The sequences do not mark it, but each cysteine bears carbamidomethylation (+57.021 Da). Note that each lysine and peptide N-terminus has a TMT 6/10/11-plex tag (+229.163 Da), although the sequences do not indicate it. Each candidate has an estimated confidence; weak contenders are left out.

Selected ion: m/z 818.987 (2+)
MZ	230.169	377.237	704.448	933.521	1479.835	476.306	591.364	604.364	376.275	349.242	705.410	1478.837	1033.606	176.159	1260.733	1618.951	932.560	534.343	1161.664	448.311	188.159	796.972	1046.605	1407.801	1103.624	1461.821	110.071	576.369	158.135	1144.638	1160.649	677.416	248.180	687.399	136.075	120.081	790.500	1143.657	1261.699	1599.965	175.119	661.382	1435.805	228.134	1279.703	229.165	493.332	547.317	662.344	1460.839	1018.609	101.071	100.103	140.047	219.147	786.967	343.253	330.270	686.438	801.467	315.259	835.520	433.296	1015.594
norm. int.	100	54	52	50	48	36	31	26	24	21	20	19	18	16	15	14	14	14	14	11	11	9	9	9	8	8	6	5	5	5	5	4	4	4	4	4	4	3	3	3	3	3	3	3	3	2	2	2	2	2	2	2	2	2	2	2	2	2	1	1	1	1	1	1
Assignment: FVQTLDLGGTK
Confidence in the match: secure
Lower-ranked matches: none in contention
Mods: only the fixed ones
Formula: C69[13C]8H127N15[15N]2O21
Calculated monoisotopic mass: 1635.9602 Da
Explained intensity: 74%
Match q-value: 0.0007
Source protein: Ig-like domain-containing protein (NEMVEDRAFT_v1g215547, A7SPS5)
Position in protein: 64-74
Organism: Nematostella vectensis
Neutral mass: 1635.959 Da
Interpreted peaks:
| m/z | ion |
|---|---|
| 230.169 | intact tag |
| 377.237 | b(1) |
| 704.448 | y(5) |
| 933.521 | b(6) |
| 476.306 | b(2) |
| 591.364 | y(4) |
| 604.364 | b(3) |
| 376.275 | y(1) |
| 349.242 | a(1) |
| 705.410 | b(4) |
| 1033.606 | y(8) |
| 1260.733 | y(10) |
| 932.560 | y(7) |
| 534.343 | y(3) |
| 1161.664 | y(9) |
| 448.311 | a(2) |
| 1046.605 | b(7) |
| 1103.624 | b(8) |
| 576.369 | a(3) |
| 1144.638 | y(9)-NH3 |
| 1160.649 | b(9) |
| 677.416 | a(4) |
| 687.399 | b(4)-H2O |
| 120.081 | imm. F |
| 1143.657 | y(9)-H2O |
| 1261.699 | b(10) |
| 228.134 | int VQ |
| 1018.609 | a(7) |
| 101.071 | imm. Q |
| 686.438 | y(5)-H2O |
| 801.467 | b(5)-NH3 |
| 1015.594 | y(8)-H2O |

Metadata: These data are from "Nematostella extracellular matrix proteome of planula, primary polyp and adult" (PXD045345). Organism of origin: Nematostella vectensis. Sample details: material: decellularized mesoglea (extracellular matrix). Digestion protease: trypsin. The experiment used Q Exactive as its mass spectrometer.